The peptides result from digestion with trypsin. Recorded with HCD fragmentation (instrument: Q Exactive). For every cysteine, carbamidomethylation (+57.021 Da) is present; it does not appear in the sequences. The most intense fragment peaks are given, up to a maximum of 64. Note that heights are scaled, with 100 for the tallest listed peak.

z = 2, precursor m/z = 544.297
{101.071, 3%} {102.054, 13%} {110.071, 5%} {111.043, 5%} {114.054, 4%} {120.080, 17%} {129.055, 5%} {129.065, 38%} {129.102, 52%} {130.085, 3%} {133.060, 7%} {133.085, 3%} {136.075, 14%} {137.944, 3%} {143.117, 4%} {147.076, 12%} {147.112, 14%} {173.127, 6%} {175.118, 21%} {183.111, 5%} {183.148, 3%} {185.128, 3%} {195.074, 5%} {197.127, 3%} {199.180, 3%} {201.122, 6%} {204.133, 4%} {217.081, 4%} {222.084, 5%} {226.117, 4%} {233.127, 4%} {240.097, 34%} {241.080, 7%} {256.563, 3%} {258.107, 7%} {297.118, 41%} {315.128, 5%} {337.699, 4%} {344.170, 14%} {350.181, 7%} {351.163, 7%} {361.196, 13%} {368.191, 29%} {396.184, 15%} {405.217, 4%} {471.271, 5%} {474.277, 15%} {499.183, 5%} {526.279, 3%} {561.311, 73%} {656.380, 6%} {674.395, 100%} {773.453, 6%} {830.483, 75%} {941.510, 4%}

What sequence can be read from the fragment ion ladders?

Precursor record: m/z 544.297 | charge 2+ | neutral mass 1086.579 Da.

The y series goes from the C-terminus, and its starting value is water plus a proton (19.018):
y1 175.118: +156.100 = R
y2 361.196: +186.078 = W
y3 474.277: +113.081 = L/I
y4 561.311: +87.034 = S
y5 674.395: +113.084 = L/I
y6 773.453: +99.058 = V
y7 830.483: +57.030 = G
What remains between the final y ion and the whole peptide (MH+)? 257.10 = perhaps A + W, or E + Q (order unknown)

For the b series, read from the N-terminus and start from a proton (1.007):
b2 258.107: +257.100 = perhaps A + W, or C(+57.02) + P, or E + Q (order unknown)
b3 315.128: +57.021 = G

From these steps alone: (257.100 Da)GVLSLWR. L = Leu or Ile.

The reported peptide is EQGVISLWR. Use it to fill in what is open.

EQ weighs 257.101, for the gap of 257.100.
The whole peptide comes to 1086.582 Da, against 1086.579 measured.

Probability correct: 0.99
Peak assignments: 101.071 imm. Q, 102.054 a1, 173.127 int(IS-CO), 175.118 y1, 183.111 int(IS-H2O), 201.122 int(IS), 240.097 b2-H2O, 241.080 b2-NH3, 258.107 b2, 297.118 b3-H2O, 315.128 b3, 337.699 y5 2+, 344.170 y2-NH3, 361.196 y2, 396.184 b4-H2O, 474.277 y3, 561.311 y4, 656.380 y5-H2O, 674.395 y5, 773.453 y6, 830.483 y7, 941.510 y8-NH3